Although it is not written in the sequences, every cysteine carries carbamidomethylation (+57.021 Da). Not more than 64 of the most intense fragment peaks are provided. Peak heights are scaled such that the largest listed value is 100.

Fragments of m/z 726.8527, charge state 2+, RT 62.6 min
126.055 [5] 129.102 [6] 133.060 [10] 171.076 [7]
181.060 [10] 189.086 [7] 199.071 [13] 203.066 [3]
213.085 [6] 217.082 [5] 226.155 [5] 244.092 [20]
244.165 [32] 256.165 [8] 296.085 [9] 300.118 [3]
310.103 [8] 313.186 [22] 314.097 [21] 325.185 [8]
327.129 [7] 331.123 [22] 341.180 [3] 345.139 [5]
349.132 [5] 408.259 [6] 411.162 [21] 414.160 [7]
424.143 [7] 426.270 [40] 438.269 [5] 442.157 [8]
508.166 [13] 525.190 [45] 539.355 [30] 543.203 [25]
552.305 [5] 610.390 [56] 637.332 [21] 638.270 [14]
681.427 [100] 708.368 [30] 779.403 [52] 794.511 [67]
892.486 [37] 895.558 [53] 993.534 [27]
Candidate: ESDQTLAALLS[+79.9663]PK
Confidence in the match: 99%
Molecular formula: C59H102N15O25P; Theoretical neutral mass: 1451.6909 Da; Precursor mass error: -0.0 ppm; Intensity explained: 81%; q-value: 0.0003; Protein match: Protein SON (SON, P18583); Residues: 1687-1699; Taxon: Homo sapiens; Neutral mass: 1451.691 Da
Assignments:
244.165  y2
411.162  y3
637.332  y5
708.368  y6
779.403  y7
892.486  y8
993.534  y9
217.082  b2
129.102  y1-H2O
226.155  y2-H2O
313.186  y3-H3PO4
426.270  y4-H3PO4
539.355  y5-H3PO4
610.390  y6-H3PO4
681.427  y7-H3PO4
794.511  y8-H3PO4
895.558  y9-H3PO4
199.071  b2-H2O
314.097  b3-H2O
442.157  b4-H2O
543.203  b5-H2O
189.086  a2
203.066  SD internal
244.092  DQ internal
256.165  LAA internal
327.129  DQT-H2O internal
331.123  SDQ internal
345.139  DQT internal

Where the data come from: Derived from Homo sapiens. Conditions of this sample: material: cancer cell line. Protein digestion was performed with trypsin. Source instrument: Q Exactive Plus.